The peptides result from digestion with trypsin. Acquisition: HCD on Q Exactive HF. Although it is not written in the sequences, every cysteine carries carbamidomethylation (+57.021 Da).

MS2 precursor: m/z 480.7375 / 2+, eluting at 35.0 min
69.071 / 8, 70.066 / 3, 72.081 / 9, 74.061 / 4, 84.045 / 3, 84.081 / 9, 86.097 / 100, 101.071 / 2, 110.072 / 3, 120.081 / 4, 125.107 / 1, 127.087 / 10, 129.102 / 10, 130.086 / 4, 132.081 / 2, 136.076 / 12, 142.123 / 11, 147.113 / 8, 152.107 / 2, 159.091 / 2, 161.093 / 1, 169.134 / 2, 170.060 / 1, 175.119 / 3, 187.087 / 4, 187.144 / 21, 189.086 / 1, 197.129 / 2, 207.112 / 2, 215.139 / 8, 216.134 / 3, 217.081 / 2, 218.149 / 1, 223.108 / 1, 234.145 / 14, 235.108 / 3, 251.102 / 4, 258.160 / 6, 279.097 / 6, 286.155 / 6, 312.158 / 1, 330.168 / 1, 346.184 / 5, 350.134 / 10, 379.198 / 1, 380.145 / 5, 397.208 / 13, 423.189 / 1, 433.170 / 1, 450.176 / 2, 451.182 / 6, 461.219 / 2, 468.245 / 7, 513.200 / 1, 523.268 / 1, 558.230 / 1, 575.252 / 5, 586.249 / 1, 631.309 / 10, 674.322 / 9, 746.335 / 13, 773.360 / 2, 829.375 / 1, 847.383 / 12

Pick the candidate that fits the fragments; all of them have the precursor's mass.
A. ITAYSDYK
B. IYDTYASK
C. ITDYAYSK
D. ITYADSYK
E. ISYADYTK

ITDYAYSK (C). Per candidate, the matched b and y ions number 4 for A, 4 for B, 9 for C, 5 for D and 2 for E.

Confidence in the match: high
Peak identities:
- imm T, 74.061
- imm K-NH3, 84.081
- imm L/I, 86.097
- y1-H2O, 129.102
- y1-NH3, 130.086
- imm Y, 136.076
- y1, 147.113
- a2, 187.144
- int TD-CO, 189.086
- b2-H2O, 197.129
- int YA-CO, 207.112
- b2, 215.139
- y2-H2O, 216.134
- int TD, 217.081
- int YS-CO, 223.108
- y2, 234.145
- int YA, 235.108
- int YS, 251.102
- int DY, 279.097
- b3-H2O, 312.158
- b3, 330.168
- int DYA, 350.134
- y3-H2O, 379.198
- int TDY, 380.145
- y3, 397.208
- int TDYA, 451.182
- y4, 468.245
- int DYAY, 513.200
- y5, 631.309
- y6, 746.335
- y7-H2O, 829.375
- y7, 847.383